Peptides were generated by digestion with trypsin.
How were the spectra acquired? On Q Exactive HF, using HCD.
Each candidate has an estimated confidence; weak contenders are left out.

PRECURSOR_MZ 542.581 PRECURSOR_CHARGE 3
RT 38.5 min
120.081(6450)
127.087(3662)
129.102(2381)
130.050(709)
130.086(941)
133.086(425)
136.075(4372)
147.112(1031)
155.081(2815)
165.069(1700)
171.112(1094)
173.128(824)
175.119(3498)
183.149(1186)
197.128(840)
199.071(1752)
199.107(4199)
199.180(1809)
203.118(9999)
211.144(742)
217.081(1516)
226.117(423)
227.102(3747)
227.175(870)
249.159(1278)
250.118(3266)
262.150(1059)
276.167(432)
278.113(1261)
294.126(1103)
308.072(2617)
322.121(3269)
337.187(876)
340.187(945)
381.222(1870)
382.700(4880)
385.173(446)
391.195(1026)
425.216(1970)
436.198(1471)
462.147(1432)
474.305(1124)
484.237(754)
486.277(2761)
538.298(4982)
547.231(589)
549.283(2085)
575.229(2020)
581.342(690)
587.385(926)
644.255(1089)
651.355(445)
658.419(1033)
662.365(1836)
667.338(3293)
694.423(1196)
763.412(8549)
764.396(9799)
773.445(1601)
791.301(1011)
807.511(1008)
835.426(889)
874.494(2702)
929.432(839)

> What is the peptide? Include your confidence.
1. M(ox)C(cam)PGLSEAPELYSR 99%

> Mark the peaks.
| m/z | ion |
|---|---|
| 136.08 | Y immonium |
| 175.12 | y1 |
| 262.15 | y2 |
| 308.07 | b2 |
| 340.19 | int. PEL |
| 382.70 | y6++ |
| 385.17 | int. SEAP |
| 425.22 | y3 |
| 462.15 | b4 |
| 484.24 | int. PGLSE |
| 538.30 | y4 |
| 547.23 | a5 |
| 575.23 | b5 |
| 644.26 | b6-H2O |
| 667.34 | y5 |
| 764.40 | y6 |
| 791.30 | b7 |
| 835.43 | y7 |

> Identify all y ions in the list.
y1, y2, y3, y4, y5, y6 and y7.

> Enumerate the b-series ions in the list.
b2, b4, b5 and b7.

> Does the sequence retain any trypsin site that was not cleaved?
No, none.